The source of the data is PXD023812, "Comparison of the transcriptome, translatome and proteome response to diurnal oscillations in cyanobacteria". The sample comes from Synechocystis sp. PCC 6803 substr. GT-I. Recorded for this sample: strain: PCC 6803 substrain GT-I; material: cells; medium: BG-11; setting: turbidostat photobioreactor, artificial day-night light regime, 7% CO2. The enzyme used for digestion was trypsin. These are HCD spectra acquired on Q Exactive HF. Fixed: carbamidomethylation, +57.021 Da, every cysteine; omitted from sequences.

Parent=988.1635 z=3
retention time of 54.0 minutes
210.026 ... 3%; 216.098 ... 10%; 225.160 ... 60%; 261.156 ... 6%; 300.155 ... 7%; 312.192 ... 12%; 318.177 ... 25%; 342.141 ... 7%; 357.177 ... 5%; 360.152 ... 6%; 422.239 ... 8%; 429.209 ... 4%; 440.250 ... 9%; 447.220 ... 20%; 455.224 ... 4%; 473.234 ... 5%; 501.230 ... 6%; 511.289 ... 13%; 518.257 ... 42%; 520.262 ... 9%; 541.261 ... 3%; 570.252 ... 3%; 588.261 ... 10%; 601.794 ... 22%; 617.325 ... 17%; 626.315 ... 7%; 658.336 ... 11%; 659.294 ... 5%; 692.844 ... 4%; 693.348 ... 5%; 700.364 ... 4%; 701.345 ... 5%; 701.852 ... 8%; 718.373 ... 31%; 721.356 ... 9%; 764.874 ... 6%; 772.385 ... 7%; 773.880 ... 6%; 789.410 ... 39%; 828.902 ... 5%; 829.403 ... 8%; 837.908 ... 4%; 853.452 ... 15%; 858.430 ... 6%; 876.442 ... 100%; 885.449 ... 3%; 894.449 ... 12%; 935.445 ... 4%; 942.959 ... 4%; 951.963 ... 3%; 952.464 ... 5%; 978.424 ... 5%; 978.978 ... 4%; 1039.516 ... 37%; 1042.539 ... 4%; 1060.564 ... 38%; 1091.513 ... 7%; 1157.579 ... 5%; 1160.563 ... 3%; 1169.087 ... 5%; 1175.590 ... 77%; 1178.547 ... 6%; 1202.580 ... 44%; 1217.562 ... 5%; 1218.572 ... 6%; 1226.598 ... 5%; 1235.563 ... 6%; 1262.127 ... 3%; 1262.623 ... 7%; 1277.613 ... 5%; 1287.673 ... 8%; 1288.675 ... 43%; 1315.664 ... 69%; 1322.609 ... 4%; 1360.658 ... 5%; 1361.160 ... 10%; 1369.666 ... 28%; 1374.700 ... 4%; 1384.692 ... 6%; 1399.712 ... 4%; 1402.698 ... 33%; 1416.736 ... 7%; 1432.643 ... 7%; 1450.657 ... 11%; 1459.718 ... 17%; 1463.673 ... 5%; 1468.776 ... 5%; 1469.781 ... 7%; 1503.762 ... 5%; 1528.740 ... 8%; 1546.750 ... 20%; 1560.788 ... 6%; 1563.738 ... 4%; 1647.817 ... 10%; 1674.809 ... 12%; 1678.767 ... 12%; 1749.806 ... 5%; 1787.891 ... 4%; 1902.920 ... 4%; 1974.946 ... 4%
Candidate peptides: {"[Delta:H(2)C(2)]-VVSQADARGEYLSGSQLDALSATVAEGNK": "low"}
Peak assignments:
216.098  internal SQ
225.160  b2+
261.156  y2+
300.155  internal LDA
312.192  b3+
318.177  y3+
357.177  internal QLD
360.152  internal SGSQ
422.239  b4-H2O+
429.209  y4-H2O+
440.250  b4+
447.220  y4+
501.230  y5-NH3+
511.289  b5+
518.257  y5+
520.262  b10++
601.794  b11++
617.325  y6+
626.315  b6+
658.336  b12++
692.844  b13-H2O++
693.348  b13-H2O++ 13C
700.364  y7-H2O+
701.345  y7-NH3+
701.852  b13++
718.373  y7+
721.356  b14-H2O++
764.874  b15-H2O++
772.385  y8-NH3+
773.880  b15++
789.410  y8+
828.902  b16-H2O++
829.403  b16-NH3++
837.908  b16++
853.452  b8+
858.430  y9-H2O+
876.442  y9+
885.449  b17-H2O++
894.449  b17++
942.959  b18-H2O++
951.963  b18++
952.464  b18++ 13C
978.978  b19-NH3++
1039.516  b10+
1060.564  y11+
1157.579  y12-H2O+
1169.087  y23++
1175.590  y12+
1202.580  b11+
1226.598  y24++
1262.127  y25++
1262.623  y25++ 13C
1287.673  a12+
1288.675  y13+
1315.664  b12+
1360.658  y27-H2O++
1361.160  y27-NH3++
1369.666  y27++
1374.700  a13+
1384.692  b13-H2O+
1399.712  y14-NH3+
1402.698  b13+
1416.736  y14+
1459.718  b14+
1503.762  y15+
1528.740  b15-H2O+
1546.750  b15+
1560.788  y16+
1647.817  y17+
1674.809  b16+
1787.891  b17+
1902.920  b18+